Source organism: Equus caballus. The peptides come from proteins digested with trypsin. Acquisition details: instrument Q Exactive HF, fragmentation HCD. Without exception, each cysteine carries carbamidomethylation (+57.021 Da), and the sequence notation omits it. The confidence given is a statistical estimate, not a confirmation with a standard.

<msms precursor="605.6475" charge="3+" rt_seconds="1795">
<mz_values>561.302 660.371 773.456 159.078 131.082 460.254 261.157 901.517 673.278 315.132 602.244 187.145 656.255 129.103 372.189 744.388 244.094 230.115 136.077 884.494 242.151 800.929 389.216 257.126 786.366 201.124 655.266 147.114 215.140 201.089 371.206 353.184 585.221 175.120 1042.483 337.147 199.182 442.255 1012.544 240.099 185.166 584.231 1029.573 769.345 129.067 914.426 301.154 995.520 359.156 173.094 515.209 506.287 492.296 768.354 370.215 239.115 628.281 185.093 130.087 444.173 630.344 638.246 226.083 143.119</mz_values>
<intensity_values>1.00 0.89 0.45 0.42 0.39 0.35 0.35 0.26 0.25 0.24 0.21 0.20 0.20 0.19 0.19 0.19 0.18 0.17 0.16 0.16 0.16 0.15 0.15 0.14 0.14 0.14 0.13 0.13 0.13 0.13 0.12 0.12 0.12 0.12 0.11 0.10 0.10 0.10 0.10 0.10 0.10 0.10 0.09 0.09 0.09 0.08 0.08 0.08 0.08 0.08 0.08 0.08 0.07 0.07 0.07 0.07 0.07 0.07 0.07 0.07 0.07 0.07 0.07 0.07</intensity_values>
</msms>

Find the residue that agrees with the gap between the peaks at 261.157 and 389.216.
The step is 128.059; glutamine (Q) has residue mass 128.059 and matches it.

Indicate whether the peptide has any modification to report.
No modifications to list.

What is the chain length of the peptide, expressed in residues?
It contains 17 residues.

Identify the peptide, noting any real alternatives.
SAAENEALQQLVTAQNK, firm, 99%

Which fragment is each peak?
129.103  y1-H2O
130.087  y1-NH3
131.082  y2²⁺
147.114  y1
159.078  b2
173.094  internal-TA
201.089  internal-AE
201.124  internal-VT
226.083  internal-EN-H2O
230.115  b3
242.151  internal-LQ
244.094  internal-EN
257.126  internal-QQ
261.157  y2
301.154  internal-TAQ
315.132  internal-AEN
359.156  b4
371.206  y3-H2O
372.189  y3-NH3
389.216  y3
442.255  y8-H2O²⁺
444.173  internal-AENE
460.254  y4
506.287  y9-H2O²⁺
561.302  y5
584.231  b6-H2O
585.221  b6-NH3
602.244  b6
655.266  b7-H2O
656.255  b7-NH3
660.371  y6
673.278  b7
768.354  b8-H2O
769.345  b8-NH3
773.456  y7
786.366  b8
884.494  y8-NH3
901.517  y8
914.426  b9
1012.544  y9-NH3
1029.573  y9
1042.483  b10

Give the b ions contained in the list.
b2, b3, b4, b6, b7, b8, b9 and b10.